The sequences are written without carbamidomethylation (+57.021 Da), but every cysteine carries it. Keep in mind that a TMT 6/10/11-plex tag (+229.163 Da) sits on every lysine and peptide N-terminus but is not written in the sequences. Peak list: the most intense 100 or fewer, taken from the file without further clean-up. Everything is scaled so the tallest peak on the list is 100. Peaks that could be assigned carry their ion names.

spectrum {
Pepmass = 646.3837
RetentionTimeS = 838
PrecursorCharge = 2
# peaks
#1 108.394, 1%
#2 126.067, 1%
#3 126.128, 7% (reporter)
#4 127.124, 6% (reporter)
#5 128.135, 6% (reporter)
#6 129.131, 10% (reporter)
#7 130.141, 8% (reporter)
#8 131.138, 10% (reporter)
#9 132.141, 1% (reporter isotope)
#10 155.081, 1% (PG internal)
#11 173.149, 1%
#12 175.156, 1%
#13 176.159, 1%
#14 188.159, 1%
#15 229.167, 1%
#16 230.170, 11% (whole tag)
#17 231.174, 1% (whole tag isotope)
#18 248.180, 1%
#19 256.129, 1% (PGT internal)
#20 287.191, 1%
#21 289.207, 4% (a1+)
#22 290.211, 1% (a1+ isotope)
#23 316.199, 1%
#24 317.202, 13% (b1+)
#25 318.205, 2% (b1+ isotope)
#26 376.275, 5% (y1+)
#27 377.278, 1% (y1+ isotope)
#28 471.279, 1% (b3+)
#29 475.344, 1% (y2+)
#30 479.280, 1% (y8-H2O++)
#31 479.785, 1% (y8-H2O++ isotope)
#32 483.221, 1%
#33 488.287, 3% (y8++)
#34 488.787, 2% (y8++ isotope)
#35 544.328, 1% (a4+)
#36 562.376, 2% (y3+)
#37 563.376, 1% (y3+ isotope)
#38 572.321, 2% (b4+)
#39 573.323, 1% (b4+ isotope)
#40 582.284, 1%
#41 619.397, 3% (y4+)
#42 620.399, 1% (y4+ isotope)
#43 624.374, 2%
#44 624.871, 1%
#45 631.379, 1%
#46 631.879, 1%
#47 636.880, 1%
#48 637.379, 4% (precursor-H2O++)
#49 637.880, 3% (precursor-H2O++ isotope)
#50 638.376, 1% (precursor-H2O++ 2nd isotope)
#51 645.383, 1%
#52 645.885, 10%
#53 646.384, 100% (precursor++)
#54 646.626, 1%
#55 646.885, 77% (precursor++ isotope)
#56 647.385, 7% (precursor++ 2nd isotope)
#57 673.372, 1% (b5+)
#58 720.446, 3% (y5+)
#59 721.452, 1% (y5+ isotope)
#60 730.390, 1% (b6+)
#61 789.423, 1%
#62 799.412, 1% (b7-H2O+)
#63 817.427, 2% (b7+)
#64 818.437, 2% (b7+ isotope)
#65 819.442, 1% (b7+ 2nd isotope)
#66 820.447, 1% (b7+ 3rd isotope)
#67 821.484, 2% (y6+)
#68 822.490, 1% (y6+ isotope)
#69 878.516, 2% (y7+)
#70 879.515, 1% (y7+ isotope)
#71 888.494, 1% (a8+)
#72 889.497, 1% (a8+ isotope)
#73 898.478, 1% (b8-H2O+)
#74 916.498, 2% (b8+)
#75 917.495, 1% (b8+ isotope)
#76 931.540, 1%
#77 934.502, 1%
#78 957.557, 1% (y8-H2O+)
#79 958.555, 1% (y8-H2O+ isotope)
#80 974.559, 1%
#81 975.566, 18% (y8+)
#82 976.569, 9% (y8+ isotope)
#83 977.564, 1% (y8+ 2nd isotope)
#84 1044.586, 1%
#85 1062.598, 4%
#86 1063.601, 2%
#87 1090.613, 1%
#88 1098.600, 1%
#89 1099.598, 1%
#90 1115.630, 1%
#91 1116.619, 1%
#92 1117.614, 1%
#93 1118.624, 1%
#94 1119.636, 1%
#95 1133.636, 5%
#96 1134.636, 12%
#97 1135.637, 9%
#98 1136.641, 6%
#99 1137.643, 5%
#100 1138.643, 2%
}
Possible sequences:
* SPGTTGSVK | 0.99
Theoretical neutral mass: 1290.7549 Da
Mass error: -1.6 ppm
Explained intensity: 82%
Bond coverage: 8 of 8
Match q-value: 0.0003
Measured neutral mass: 1290.753 Da
Order not shown by the fragments: none

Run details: The sample analysed here came from Arabidopsis thaliana. Sample details: material: seedling. Digestion was done with trypsin. Instrument: Q Exactive, HCD.